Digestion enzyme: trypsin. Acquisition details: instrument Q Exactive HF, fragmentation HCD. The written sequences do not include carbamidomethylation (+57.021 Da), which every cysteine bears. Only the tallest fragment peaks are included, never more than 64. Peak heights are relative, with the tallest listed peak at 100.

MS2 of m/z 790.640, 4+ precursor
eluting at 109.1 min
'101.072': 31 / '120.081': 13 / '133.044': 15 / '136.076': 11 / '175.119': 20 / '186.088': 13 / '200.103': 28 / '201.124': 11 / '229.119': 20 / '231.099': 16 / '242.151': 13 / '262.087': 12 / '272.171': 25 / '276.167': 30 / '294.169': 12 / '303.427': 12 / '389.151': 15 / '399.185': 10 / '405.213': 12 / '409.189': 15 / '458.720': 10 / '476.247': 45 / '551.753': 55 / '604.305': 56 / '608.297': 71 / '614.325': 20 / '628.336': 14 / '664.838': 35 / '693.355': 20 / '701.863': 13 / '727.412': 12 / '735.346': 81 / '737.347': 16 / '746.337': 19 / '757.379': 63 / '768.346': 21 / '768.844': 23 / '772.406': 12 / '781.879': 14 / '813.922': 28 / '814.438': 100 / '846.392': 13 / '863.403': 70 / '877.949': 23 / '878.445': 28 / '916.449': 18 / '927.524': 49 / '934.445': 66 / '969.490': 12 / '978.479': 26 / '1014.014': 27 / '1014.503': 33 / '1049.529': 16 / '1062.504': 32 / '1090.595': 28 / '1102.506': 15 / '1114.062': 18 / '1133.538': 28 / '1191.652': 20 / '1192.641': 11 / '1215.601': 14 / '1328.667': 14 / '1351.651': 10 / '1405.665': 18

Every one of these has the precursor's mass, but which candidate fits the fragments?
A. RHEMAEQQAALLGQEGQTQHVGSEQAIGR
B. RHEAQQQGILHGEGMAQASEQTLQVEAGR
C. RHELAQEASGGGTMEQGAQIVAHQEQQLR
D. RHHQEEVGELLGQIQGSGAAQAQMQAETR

Final answer: D, RHHQEEVGELLGQIQGSGAAQAQMQAETR.

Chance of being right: 99%
Explained peaks: 101.072 (immonium Q) | 175.119 (y1) | 186.088 (int. GQ) | 200.103 (int. AQ) | 231.099 (int. ET) | 242.151 (int. QI) | 276.167 (y2) | 294.169 (b2) | 405.213 (y3) | 409.189 (b6²⁺) | 458.720 (b7²⁺) | 476.247 (y4) | 551.753 (b9²⁺) | 604.305 (y5) | 608.297 (b10²⁺) | 664.838 (b11²⁺) | 693.355 (b12²⁺) | 735.346 (y6) | 757.379 (b13²⁺) | 813.922 (b14²⁺) | 846.392 (y7-NH3) | 863.403 (y7) | 877.949 (b15²⁺) | 878.445 (b15²⁺ M+1) | 916.449 (b7) | 934.445 (y8) | 969.490 (b18-H2O²⁺) | 978.479 (b18²⁺) | 1014.014 (b19²⁺) | 1049.529 (b20²⁺) | 1062.504 (y9) | 1102.506 (b9) | 1114.062 (y22-NH3²⁺) | 1133.538 (y10) | 1215.601 (b10) | 1328.667 (b11) | 1405.665 (y14)
Further peaks fit a co-eluting peptide: VECTYISIDQVPR, 2+, precursor 790.39. Ions: 229.119 (b2) | 272.171 (y2) | 389.151 (b3) | 614.325 (y5) | 727.412 (y6) | 814.438 (y7) | 927.524 (y8) | 1090.595 (y9)